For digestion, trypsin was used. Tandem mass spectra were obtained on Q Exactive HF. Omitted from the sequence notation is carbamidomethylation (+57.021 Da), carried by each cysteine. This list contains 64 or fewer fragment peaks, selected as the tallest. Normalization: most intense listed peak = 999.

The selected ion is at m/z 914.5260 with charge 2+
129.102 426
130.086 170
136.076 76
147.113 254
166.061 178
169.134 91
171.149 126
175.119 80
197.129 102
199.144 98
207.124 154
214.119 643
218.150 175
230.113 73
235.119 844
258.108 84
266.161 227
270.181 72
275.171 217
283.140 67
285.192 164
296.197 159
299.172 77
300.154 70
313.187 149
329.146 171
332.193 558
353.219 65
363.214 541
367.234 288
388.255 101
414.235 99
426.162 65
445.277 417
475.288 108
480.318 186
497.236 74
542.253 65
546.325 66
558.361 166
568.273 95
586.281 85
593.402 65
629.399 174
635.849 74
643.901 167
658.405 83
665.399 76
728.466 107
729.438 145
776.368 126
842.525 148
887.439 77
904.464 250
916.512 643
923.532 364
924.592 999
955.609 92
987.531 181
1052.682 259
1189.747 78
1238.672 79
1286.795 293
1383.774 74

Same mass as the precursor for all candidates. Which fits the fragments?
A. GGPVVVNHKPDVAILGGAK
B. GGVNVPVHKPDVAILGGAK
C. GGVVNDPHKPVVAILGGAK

C = GGVVNDPHKPVVAILGGAK.

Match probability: 99%
Ions assigned:
924.592	y10
235.119	internal PH
214.119	b3
332.193	y4
363.214	internal PHK
129.102	y1-H2O
445.277	y5
1286.795	y13
367.234	internal PVVA
1052.682	y11
147.113	y1
904.464	b9
266.161	internal HK
275.171	y3
480.318	internal PVVAI
218.150	y2
629.399	y7
329.146	internal VND
130.086	y1-NH3
643.901	y13^2
558.361	y6
285.192	a4
296.197	internal PVV
207.124	internal PH-CO
313.187	b4
171.149	internal VV-CO
776.368	b8
728.466	y8
197.129	internal PV
199.144	internal VV
169.134	internal PV-CO
658.405	internal PHKPVV
1189.747	y12
887.439	b9-NH3
299.172	internal LGGA
1383.774	b14
635.849	b13^2
270.181	internal VVA
593.402	internal PVVAIL
542.253	b6